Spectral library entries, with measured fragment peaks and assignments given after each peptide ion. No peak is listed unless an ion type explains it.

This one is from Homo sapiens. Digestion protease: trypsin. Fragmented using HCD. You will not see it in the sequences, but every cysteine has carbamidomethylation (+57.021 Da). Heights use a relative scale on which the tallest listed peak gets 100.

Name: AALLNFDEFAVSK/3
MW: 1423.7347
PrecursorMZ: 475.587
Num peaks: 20
102.055 6 Imm-E
115.086 6 a2
120.081 100 Imm-F
129.102 18 y1-H2O
130.086 8 y1-NH3
143.082 6 b2
147.112 18 y1
157.133 5 int AL-CO
185.130 5 int AL
216.134 4 y2-H2O
219.113 4 int FA
228.135 6 int LN
234.145 32 y2
256.166 33 b3
263.101 6 int FD
333.213 18 y3
392.145 5 int FDE
404.251 28 y4
551.315 18 y5
795.389 9 y7
Confidence: 99%

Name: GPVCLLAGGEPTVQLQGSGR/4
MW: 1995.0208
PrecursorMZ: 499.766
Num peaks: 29
101.072 22 Imm-Q
102.056 55 Imm-E
127.088 12 a2
129.067 9 int AG
155.082 10 b2
171.114 27 int PT-CO
181.098 31 int PT-H2O
187.073 9 int GE
197.129 8 int PV
199.110 36 int PT
228.138 8 int VQ
244.094 10 int GGE
254.152 11 b3
274.123 8 int CL
280.167 11 int PTV-H2O
298.177 9 int PTV
341.221 73 int VQL
376.197 100 y4
426.236 28 int PTVQ
487.230 37 y5-NH3
504.255 58 y5
521.786 30 y10 2+
527.266 24 b5
617.340 55 y6
640.359 39 b6
728.375 9 y7-NH3
745.396 56 y7
844.464 23 y8
954.480 9 b10
Confidence: 99%

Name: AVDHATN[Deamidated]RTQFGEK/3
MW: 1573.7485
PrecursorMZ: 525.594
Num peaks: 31
110.072 51 Imm-H
120.082 12 Imm-F
129.103 57 y1-H2O
130.087 45 y1-NH3
143.119 100 a2
147.114 46 y1
171.114 36 b2
187.072 9 int GE
209.105 18 int HA
225.100 17 int DH-CO
253.094 54 int DH
258.146 10 a3
324.132 17 int DHA
395.207 13 a4
423.200 12 b4
430.548 24 y11 3+
433.232 20 y7 2+
463.220 12 y4-NH3
468.891 19 y12 3+
469.225 22 y12 3+ isotope
490.744 13 y8 2+
494.238 10 b5
541.271 14 y9 2+
576.789 34 y10 2+
645.320 25 y11 2+
702.832 25 y12 2+
703.333 27 y12 2+ isotope
714.832 10 b13 2+
715.329 10 b13 2+ isotope
1081.529 9 y9
1152.574 9 y10
Confidence: 90%
Not ruled out: AVDHATNRTQ[Deamidated]FGEK [10%]